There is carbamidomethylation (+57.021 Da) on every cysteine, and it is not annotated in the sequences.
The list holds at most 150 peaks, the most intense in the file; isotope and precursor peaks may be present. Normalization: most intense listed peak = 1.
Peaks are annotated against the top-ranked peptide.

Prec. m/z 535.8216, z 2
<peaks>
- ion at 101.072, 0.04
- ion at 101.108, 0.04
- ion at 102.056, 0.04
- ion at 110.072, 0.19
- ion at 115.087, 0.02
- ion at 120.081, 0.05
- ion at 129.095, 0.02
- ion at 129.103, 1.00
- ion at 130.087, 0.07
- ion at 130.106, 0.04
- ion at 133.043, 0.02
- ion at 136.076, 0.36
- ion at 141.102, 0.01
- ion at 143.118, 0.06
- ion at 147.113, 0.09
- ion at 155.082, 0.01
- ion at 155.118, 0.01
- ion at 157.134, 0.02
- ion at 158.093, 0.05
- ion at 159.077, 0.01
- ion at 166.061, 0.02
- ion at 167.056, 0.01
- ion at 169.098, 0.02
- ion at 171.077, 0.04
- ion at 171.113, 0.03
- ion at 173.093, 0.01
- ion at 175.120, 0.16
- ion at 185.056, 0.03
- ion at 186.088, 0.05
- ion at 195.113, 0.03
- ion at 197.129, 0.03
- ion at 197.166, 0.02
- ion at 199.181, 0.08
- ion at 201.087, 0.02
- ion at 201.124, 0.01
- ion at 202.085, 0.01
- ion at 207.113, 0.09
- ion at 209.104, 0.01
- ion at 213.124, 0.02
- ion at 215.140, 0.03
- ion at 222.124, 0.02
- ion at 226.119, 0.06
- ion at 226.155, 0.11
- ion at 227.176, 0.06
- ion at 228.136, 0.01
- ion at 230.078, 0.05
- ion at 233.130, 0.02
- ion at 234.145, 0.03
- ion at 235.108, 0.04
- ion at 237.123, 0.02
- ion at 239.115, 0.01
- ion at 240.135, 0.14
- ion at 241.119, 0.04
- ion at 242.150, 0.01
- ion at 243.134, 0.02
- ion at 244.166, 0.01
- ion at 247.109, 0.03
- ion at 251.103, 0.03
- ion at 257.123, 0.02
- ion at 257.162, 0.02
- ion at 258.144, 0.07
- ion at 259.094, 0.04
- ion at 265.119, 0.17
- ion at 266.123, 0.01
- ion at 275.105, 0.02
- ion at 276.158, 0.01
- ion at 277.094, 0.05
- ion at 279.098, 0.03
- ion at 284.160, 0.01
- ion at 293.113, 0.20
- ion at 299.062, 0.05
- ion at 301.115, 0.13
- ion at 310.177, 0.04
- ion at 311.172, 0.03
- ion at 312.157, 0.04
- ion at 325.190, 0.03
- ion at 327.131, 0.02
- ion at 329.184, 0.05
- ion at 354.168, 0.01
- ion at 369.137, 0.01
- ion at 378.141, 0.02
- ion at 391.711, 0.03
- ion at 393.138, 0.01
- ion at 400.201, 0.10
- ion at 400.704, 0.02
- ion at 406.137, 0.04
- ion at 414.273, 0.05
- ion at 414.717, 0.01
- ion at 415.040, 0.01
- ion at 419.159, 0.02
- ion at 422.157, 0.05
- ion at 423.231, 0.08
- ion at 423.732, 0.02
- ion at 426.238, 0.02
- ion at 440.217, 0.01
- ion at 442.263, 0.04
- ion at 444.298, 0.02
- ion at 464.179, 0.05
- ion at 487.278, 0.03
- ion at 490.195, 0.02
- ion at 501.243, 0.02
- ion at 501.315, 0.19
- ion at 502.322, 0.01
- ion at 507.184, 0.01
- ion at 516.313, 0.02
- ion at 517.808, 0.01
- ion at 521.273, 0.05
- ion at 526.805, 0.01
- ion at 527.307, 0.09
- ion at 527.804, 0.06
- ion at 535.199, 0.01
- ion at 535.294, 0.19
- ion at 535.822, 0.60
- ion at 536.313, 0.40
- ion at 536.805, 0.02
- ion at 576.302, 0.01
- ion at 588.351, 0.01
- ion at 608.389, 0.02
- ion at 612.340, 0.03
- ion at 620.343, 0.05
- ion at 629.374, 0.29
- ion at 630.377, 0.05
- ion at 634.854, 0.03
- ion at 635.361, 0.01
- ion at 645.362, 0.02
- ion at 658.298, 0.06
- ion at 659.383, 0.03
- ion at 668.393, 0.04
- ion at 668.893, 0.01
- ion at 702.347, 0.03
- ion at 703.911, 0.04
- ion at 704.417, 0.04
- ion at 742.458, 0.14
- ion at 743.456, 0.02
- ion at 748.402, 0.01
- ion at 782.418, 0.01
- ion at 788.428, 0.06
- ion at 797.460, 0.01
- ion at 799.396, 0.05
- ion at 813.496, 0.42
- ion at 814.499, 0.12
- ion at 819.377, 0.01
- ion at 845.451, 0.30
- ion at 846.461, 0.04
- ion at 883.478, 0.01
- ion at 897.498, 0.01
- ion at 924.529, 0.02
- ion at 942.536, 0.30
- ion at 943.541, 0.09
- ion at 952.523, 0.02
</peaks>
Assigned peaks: 175.120: y1 +R, 444.298: y4 +GIV, 501.315: y5 +G, 629.374: y6 +Q, 742.458: y7 +I, 813.496: y8 +A, 942.536: y9 +E, 258.144: b2 +KE, 329.184: b3 +A, 442.263: b4 +I, 797.460: b8, 158.093: y1-17, 257.162: y2-17, 612.340: y6-17, 924.529: y9-18, 240.135: b2-18, 241.119: b2-17, 311.172: b3-18, 312.157: b3-17, 101.108: a1, 414.273: a4, 527.307: p-17^2+, 535.822: p^2+, 228.136: internal-GGI, 101.072: immonium Q, 102.056: immonium E, 502.322: y5 iso1, 630.377: y6 iso1, 743.456: y7 iso1, 814.499: y8 iso1, 943.541: y9 iso1
Top hit: KEAIQGGIVR (very high, 99%)
Chemical formula: C46H83N15O14 | Calculated monoisotopic mass: 1069.6244 Da | Intensity explained: 34% | Order not shown by the fragments: G7-I8

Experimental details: Organism of origin: Homo sapiens. Sample conditions: material: tumor tissue; clinical group: adamantinomatous craniopharyngioma. Enzyme used for proteolysis: trypsin. Spectra were recorded on Q Exactive Plus using HCD fragmentation.